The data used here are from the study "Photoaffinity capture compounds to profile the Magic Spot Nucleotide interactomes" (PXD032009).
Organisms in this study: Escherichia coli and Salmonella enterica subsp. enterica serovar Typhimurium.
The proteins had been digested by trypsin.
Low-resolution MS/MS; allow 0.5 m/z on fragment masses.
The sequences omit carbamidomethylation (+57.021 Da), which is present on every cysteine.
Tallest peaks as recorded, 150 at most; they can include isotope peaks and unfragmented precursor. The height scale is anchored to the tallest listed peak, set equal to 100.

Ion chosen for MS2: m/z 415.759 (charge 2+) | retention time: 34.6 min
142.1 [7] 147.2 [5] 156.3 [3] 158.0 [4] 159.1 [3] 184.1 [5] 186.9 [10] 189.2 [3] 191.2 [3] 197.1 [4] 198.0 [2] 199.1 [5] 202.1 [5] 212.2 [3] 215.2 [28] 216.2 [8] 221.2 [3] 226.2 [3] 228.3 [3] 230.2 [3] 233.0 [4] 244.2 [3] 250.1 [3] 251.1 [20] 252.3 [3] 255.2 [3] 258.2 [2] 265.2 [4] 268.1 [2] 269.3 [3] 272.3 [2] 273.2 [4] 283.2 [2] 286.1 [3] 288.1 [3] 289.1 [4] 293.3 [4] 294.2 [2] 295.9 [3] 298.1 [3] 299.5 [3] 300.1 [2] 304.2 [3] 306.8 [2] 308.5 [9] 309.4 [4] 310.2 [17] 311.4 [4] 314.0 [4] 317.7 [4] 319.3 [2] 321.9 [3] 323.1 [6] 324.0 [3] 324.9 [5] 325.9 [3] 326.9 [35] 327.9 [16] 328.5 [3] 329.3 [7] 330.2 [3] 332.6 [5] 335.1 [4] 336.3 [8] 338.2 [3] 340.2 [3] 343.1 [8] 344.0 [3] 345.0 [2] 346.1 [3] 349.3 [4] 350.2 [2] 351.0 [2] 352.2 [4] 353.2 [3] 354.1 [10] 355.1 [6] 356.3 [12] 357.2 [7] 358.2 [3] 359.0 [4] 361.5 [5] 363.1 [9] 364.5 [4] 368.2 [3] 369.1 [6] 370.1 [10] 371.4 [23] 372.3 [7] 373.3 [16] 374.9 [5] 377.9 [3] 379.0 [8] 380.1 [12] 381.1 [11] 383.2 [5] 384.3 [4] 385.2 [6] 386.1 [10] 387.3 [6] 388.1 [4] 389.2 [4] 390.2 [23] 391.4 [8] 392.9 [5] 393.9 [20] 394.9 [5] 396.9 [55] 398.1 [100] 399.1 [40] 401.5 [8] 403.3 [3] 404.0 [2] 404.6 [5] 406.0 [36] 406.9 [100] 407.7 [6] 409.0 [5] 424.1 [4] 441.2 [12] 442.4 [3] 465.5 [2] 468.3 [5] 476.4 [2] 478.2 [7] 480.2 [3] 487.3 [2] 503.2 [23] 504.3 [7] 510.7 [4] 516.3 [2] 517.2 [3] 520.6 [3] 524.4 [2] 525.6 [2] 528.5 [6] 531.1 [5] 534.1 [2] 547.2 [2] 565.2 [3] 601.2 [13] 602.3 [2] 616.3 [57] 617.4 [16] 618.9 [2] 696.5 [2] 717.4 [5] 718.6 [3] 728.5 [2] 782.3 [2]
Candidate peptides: {"ITLLTNR": "strong"}
Mods: none; Elemental formula: C36H67N11O11; Theoretical neutral mass: 829.5022 Da; Share of listed intensity explained: 25%; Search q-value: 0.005; Protein: Putative lipopolysaccharide heptosyltransferase 4 (waaU, P27242); Protein positions: 72-78; Taxon: Escherichia coli; Precursor neutral mass: 829.503 Da
Annotation: 197.1 b2-H2O; 215.2 b2; 289.1 y2; 300.1 a3; 310.2 b3-H2O; 390.2 y3; 406.9 precursor-H2O++; 441.2 b4; 503.2 y4; 504.3 y4 isotope; 616.3 y5; 617.4 y5 isotope; 717.4 y6; 718.6 y6 isotope